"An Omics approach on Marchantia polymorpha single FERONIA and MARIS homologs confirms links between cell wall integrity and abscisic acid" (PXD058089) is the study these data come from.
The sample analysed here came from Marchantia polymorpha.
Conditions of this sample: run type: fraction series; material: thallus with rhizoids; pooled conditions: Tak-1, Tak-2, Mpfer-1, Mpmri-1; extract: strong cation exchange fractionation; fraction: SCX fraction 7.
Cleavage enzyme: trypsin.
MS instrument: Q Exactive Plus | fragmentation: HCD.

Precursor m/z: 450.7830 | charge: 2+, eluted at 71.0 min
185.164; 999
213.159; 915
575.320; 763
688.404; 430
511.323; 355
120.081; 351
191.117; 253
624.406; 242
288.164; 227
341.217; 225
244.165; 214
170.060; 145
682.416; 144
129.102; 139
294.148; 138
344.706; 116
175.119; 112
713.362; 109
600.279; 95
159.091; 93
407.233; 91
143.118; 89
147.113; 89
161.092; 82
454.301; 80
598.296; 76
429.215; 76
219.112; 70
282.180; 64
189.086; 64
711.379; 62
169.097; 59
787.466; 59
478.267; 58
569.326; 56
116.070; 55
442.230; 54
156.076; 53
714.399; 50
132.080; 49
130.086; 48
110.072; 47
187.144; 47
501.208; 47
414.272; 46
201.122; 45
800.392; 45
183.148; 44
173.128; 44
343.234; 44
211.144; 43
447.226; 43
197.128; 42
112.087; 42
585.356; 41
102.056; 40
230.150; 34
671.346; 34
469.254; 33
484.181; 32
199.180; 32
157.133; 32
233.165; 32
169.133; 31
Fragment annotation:
* 129.102 = y1-H2O
* 130.086 = y1-NH3
* 147.113 = y1
* 169.097 = internal PA
* 183.148 = internal LP-CO
* 185.164 = a2
* 211.144 = internal LP
* 213.159 = b2
* 230.150 = y2-CH4SO
* 282.180 = internal LPA
* 288.164 = y5++
* 294.148 = y2
* 343.234 = y3-CH4SO
* 344.706 = y6++
* 407.233 = y3
* 414.272 = y4-CH4SO
* 429.215 = internal PALM[Oxidation]
* 478.267 = y4
* 511.323 = y5-CH4SO
* 575.320 = y5
* 624.406 = y6-CH4SO
* 688.404 = y6
* 787.466 = y7
Best match: LVLPALM[Oxidation]K [0.99]
PTMs: oxidation on M7
Chemical formula: C42H77N9O10S
Theoretical neutral mass: 899.5514 Da
Cleavages seen: 7 of 7
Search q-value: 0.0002
Measured neutral mass: 899.551 Da
Order not fixed by the main ion series: none